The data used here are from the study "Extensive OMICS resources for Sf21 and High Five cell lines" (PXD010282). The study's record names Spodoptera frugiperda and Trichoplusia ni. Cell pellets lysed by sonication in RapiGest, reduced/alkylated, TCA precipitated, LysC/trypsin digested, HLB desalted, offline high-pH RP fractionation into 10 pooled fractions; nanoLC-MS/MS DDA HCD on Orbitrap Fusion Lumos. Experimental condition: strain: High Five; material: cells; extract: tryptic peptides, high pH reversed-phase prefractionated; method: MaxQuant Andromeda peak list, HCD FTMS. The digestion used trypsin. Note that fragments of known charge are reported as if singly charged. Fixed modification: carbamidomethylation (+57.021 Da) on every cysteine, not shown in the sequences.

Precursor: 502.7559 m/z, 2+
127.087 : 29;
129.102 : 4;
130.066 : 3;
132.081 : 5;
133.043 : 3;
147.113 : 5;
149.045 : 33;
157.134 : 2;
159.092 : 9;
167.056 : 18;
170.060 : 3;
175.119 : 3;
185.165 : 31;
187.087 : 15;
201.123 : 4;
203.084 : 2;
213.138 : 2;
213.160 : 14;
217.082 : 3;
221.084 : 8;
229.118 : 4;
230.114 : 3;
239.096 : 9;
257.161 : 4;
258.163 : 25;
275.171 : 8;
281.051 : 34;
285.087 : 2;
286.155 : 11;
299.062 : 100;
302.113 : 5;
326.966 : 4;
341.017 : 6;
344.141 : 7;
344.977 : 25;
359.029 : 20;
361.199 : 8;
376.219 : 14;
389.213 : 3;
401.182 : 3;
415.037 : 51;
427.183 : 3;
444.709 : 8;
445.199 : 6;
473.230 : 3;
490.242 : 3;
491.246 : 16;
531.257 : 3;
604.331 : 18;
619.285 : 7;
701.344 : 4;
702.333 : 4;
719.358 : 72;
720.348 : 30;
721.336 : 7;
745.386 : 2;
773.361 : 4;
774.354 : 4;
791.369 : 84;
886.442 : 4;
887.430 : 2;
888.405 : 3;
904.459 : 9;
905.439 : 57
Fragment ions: 147.113 y1; 275.171 y2; 376.219 y3; 491.246 y4; 604.331 y5; 719.358 y6; 905.439 y7; 286.155 b2; 401.182 b3; 129.102 y1-H2O; 257.161 y2-H2O; 701.344 y6-H2O; 702.333 y6-NH3; 887.430 y7-H2O; 888.405 y7-NH3; 444.709 y7-NH3++; 258.163 a2; 159.092 imm. W
Match: VWDIDTQK (prob. 99%)
Modifications: none | Chemical formula: C45H69N11O15 | Share of listed intensity explained: 30% | Residues whose order the peaks leave open: none